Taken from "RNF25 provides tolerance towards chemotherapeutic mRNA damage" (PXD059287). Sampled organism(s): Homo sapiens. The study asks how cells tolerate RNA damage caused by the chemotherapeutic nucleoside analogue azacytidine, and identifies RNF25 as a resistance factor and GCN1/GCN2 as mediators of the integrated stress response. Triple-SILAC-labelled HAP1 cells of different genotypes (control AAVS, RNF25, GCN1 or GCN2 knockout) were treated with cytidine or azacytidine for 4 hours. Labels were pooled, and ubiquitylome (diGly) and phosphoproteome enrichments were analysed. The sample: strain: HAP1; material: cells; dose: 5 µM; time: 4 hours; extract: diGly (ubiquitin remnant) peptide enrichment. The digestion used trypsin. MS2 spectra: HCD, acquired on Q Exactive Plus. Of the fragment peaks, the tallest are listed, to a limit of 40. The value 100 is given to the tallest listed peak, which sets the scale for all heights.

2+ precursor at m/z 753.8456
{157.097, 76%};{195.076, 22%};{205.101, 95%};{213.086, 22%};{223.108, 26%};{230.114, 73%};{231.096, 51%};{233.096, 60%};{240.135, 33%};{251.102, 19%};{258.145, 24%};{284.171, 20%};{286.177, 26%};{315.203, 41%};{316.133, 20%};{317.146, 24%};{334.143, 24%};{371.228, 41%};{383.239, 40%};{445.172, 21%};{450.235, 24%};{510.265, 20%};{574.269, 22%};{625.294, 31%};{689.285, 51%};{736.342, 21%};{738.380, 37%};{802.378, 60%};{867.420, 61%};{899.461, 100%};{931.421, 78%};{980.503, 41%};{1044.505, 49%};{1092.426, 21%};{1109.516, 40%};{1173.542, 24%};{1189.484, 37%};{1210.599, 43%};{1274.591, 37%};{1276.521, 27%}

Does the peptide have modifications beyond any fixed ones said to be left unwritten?
Yes, it bears oxidation on M9 and a heavy SILAC label on R12.

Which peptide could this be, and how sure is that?
TMTELEIDM[Oxidation]NQR[Label:13C(6)15N(4)], confident, 99%

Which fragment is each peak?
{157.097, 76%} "?";{195.076, 22%} "?";{205.101, 95%} "a2";{213.086, 22%} "?";{223.108, 26%} "?";{230.114, 73%} "?";{231.096, 51%} "?";{233.096, 60%} "b2";{240.135, 33%} "?";{251.102, 19%} "?";{258.145, 24%} "?";{284.171, 20%} "?";{286.177, 26%} "?";{315.203, 41%} "?";{316.133, 20%} "b3-H2O";{317.146, 24%} "?";{334.143, 24%} "b3";{371.228, 41%} "?";{383.239, 40%} "?";{445.172, 21%} "b4-H2O";{450.235, 24%} "?";{510.265, 20%} "y4-CH4SO";{574.269, 22%} "y4";{625.294, 31%} "y5-CH4SO";{689.285, 51%} "y5";{736.342, 21%} "?";{738.380, 37%} "y6-CH4SO";{802.378, 60%} "y6";{867.420, 61%} "y7-CH4SO";{899.461, 100%} "?";{931.421, 78%} "y7";{980.503, 41%} "y8-CH4SO";{1044.505, 49%} "y8";{1092.426, 21%} "?";{1109.516, 40%} "?";{1173.542, 24%} "y9";{1189.484, 37%} "?";{1210.599, 43%} "y10-CH4SO";{1274.591, 37%} "y10";{1276.521, 27%} "?"

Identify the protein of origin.
Ubiquitin carboxyl-terminal hydrolase 5 (USP5, P45974), residues 292 to 303.